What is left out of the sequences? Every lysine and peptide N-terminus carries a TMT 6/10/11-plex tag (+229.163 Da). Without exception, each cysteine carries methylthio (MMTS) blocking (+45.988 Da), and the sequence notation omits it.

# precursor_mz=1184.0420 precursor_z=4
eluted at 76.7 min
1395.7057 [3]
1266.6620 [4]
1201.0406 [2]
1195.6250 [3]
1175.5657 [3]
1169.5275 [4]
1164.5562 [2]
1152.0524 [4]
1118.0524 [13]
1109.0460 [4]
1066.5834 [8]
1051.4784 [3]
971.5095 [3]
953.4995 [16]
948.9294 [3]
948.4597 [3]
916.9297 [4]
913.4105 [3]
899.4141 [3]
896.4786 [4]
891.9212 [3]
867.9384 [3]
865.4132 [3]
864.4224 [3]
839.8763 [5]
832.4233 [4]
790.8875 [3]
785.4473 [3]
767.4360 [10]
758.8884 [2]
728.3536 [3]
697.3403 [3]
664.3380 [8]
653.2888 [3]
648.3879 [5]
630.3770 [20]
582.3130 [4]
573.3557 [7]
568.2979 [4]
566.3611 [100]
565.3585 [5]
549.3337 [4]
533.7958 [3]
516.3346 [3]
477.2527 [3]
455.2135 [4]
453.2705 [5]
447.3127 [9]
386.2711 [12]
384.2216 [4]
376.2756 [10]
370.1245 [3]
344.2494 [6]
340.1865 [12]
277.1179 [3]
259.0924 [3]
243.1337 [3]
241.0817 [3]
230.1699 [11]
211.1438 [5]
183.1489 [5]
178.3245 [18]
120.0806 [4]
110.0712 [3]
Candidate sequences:
* RPT(+79.97)PPASGNEM(+15.99)TNFAFELDPLELEEEEAELGEHGGS(+79.97)AK, high, 95%
PTMs: phosphorylation on T3, oxidation on M11 and phosphorylation on S36
Theoretical neutral mass: 4732.1335 Da
Matched intensity: 81%
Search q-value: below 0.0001
Neutral mass: 4732.139 Da
Residues the ladder does not order: P2-T3, P4-N13, F16-D19, P20-E29, G31-E32, G34-S36
Assignments: {"y1": 376.28, "y2": 447.31, "y5": 728.35, "y6": 865.41, "y8": 1051.48, "y9": 1164.56, "b1": 386.27, "b3": 664.34, "b13++": 839.88, "b14++": 913.41, "b15++": 948.93, "b19++": 1201.04, "y3-H3PO4": 516.33, "y4-H3PO4": 573.36, "y5-H3PO4": 630.38, "y6-H3PO4": 767.44, "y6-H3PO4++": 384.22, "y7-H3PO4": 896.48, "y8-H3PO4": 953.50, "y8-H3PO4++": 477.25, "y9-H3PO4": 1066.58, "y9-H3PO4++": 533.80, "y10-H3PO4": 1195.63, "y11-H3PO4": 1266.66, "y12-H3PO4": 1395.71, "y15-H3PO4++": 891.92, "y16-H3PO4++": 948.46, "y19-H3PO4++": 1118.05, "y20-H3PO4++": 1175.57, "b3-H3PO4": 566.36, "b13-H3PO4++": 790.89, "b14-H3PO4++": 864.42, "b19-H3PO4++": 1152.05, "int PL-CO": 183.15, "int PL": 211.14, "int EE-H2O": 241.08, "int EL": 243.13, "int EE": 259.09, "int FE": 277.12, "int PLE": 340.19, "int PLEL": 453.27, "int ELDP": 455.21, "int PLELE": 582.31, "imm(H)": 110.07, "imm(F)": 120.08, "cleaved tag": 230.17}

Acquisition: The sample analysed here came from Mus musculus. Recorded for this sample: strain: C57BL/6J; material: quadriceps muscle; extract: TiO2 phosphopeptide enrichment (acetyl-lysine flow-through); sex: male; mixed groups: young, aged, aged + Corylin, pooled reference. Protein digestion was performed with trypsin. Recorded on Orbitrap Fusion Lumos.